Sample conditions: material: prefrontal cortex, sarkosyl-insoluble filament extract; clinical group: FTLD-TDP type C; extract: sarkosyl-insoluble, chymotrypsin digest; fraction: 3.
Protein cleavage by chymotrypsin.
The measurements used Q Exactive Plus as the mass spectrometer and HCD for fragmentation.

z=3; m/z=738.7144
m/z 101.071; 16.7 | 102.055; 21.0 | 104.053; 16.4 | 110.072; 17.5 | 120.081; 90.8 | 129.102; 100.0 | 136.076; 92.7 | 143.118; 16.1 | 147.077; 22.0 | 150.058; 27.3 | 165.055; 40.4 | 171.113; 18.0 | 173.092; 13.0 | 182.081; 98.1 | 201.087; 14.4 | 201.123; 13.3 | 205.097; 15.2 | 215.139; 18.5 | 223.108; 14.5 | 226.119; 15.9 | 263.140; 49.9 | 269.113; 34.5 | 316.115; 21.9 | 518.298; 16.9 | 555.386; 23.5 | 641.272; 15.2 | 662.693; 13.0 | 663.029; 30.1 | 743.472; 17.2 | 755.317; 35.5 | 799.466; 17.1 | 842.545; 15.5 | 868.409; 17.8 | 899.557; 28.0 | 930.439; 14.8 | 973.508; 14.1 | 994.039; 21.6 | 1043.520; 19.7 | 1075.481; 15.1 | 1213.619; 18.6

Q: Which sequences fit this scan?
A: {"KLTIVSTVGFGDQINKEDSY": "very strong"}

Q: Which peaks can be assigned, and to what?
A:
182.08	y1
269.11	y2
641.27	y5
755.32	y6
868.41	y7
1043.52	y19^2+
555.39	b5
743.47	b7
842.55	b8
899.56	b9
973.51	b18^2+
201.12	int. TV
205.10	int. GF
215.14	int. LT
101.07	imm Q
102.06	imm E
120.08	imm F
136.08	imm Y

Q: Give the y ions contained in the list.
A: y1, y2, y5, y6, y7 and y19.